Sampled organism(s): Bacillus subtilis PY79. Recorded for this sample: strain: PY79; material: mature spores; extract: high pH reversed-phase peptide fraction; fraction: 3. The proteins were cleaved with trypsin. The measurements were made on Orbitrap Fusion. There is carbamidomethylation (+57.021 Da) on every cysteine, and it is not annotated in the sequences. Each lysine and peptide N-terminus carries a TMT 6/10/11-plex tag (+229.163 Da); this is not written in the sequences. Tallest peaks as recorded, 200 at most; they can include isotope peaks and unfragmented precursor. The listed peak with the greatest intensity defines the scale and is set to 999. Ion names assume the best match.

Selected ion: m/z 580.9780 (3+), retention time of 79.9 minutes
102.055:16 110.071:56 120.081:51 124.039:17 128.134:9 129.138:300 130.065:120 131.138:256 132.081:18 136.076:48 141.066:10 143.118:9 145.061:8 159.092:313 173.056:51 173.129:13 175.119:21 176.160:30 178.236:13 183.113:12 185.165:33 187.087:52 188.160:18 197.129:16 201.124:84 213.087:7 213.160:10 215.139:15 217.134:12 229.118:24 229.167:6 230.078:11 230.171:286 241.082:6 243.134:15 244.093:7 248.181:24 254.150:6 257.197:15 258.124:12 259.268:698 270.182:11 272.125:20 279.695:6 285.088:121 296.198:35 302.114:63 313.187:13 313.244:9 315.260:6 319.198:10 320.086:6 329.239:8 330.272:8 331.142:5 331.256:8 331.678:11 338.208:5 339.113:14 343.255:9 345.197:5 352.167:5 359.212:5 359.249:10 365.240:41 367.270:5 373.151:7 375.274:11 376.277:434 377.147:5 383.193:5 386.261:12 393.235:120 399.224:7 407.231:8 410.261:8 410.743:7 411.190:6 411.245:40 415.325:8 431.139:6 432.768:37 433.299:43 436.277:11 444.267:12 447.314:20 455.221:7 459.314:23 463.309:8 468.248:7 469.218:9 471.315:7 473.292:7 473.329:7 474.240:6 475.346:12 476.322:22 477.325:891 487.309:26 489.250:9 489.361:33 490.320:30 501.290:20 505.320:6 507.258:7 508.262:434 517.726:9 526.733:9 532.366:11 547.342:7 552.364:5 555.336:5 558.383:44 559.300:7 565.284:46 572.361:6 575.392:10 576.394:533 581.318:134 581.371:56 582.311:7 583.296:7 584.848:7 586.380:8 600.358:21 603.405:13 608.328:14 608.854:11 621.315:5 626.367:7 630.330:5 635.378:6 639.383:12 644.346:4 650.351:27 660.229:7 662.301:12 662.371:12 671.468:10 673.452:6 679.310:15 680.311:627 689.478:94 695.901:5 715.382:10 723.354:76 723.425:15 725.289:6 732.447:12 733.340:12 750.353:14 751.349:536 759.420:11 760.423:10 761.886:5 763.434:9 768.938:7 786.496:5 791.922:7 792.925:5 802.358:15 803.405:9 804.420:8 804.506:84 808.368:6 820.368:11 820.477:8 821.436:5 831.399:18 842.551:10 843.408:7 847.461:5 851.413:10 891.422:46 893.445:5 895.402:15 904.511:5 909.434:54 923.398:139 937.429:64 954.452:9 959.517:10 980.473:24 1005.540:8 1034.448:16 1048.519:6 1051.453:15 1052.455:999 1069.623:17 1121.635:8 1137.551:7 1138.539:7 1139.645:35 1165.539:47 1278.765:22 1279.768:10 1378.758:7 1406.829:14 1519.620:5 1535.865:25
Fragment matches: 376.277 = y1 +K, 477.325 = y2 +T, 576.394 = y3 +V, 689.478 = y4 +I, 804.506 = y5 +D, 393.235 = b1 +Y, 508.262 = b2 +D, 565.284 = b3 +G, 680.311 = b4 +D, 751.349 = b5 +A, 937.429 = b6 +W, 1052.455 = b7 +D, 1165.539 = b8 +I, 359.249 = y1-NH3, 459.314 = y2-H2O, 558.383 = y3-H2O, 279.695 = y3-H2O²⁺, 671.468 = y4-H2O, 786.496 = y5-H2O, 608.328 = y9-H2O²⁺, 662.301 = b4-H2O, 733.340 = b5-H2O, 1034.448 = b7-H2O, 365.240 = a1, 723.354 = a5, 909.434 = a6, 1137.551 = a8, 145.061 = internal-DG-CO, 173.056 = internal-DG, 173.129 = internal-VT-CO, 183.113 = internal-VT-H2O, 185.165 = internal-IV-CO, 201.124 = internal-VT, 213.160 = internal-IV, 229.118 = internal-DI, 244.093 = internal-GDA, 258.124 = internal-AW, 302.114 = internal-WD, 373.151 = internal-DAW, 136.076 = immonium Y, 159.092 = immonium W, 230.171 = intact tag, 128.134 = reporter ion, 129.138 = reporter ion, 131.138 = reporter ion
Rank 1: YDGDAWDIVTK, 0.99
Molecular formula: C74[13C]8H123N15[15N]2O24
Monoisotopic mass: 1739.9136 Da
Precursor error: -0.8 ppm
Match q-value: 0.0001
From protein: Probable NADH-dependent butanol dehydrogenase 1 (yugJ, O05239)
Protein positions: 113-123
Species: Bacillus subtilis
Precursor neutral mass: 1739.912 Da
Residues the ladder does not order: none